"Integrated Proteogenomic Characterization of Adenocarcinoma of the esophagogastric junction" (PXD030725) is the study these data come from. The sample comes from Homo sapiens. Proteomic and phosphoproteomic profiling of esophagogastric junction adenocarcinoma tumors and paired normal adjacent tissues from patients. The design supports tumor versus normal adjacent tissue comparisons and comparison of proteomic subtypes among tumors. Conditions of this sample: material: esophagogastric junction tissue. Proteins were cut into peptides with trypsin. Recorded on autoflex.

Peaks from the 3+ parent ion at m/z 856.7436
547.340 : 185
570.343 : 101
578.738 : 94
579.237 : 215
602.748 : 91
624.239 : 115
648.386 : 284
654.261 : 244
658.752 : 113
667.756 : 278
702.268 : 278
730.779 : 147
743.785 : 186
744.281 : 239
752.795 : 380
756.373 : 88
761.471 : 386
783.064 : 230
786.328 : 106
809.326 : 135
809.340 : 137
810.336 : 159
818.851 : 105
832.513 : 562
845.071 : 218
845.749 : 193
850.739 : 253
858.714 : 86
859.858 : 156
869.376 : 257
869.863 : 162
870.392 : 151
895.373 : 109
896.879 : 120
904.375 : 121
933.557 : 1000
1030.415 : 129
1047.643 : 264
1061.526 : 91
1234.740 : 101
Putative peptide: no confident match
Observed mass: 2567.209 Da